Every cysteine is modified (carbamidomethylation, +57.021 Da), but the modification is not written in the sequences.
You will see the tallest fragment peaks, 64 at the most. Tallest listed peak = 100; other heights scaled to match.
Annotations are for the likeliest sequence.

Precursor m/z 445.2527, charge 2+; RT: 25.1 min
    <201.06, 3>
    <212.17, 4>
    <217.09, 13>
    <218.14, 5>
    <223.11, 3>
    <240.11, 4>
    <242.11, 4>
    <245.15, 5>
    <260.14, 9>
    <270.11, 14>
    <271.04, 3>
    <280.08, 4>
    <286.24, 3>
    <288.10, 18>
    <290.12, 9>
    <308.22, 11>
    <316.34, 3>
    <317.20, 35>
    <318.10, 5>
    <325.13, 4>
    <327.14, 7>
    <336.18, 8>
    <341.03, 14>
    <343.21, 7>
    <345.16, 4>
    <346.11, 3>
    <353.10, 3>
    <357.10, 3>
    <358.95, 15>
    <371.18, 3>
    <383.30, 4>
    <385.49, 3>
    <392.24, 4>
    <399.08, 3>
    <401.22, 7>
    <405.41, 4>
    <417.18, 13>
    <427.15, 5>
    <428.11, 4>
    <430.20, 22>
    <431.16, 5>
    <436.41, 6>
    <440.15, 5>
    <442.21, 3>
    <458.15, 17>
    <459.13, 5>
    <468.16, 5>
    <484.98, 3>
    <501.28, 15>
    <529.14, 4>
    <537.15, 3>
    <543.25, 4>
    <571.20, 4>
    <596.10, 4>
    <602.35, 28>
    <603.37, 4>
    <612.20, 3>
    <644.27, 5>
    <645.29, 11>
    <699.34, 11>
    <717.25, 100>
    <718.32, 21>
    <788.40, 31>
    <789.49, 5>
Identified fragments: [(260.14, "y2"), (317.20, "y3"), (430.20, "y4"), (501.28, "y5"), (602.35, "y6"), (717.25, "y7"), (788.40, "y8"), (288.10, "b3"), (242.11, "y2-H2O"), (699.34, "y7-H2O"), (270.11, "b3-H2O"), (371.18, "b4-H2O"), (442.21, "b5-H2O"), (612.20, "b7-H2O"), (431.16, "y4 iso1"), (603.37, "y6 iso1"), (718.32, "y7 iso1"), (789.49, "y8 iso1")]
Top candidate: TADTAIGIK
Chance of being right: 0.99
Modifications: none; Elemental formula: C38H68N10O14; Theoretical neutral mass: 888.4916 Da; Mass error: -0.9 ppm; Bond coverage: 7 of 8; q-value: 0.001; Protein: Trifunctional nucleotide phosphoesterase protein YfkN (yfkN, O34313); Location: 1259-1267; Species: Bacillus subtilis; Residues whose order the peaks leave open: I8-K9

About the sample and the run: Taxonomy: Bacillus subtilis subsp. subtilis NCIB 3610 = ATCC 6051 = DSM 10. Experimental condition: strain: NCIB 3610; material: pellicle biofilm cells; time: 28 h. The peptides come from proteins digested with trypsin. The experiment used HCD for fragmentation. Fragments were measured at unit resolution, so match them within 0.5 m/z.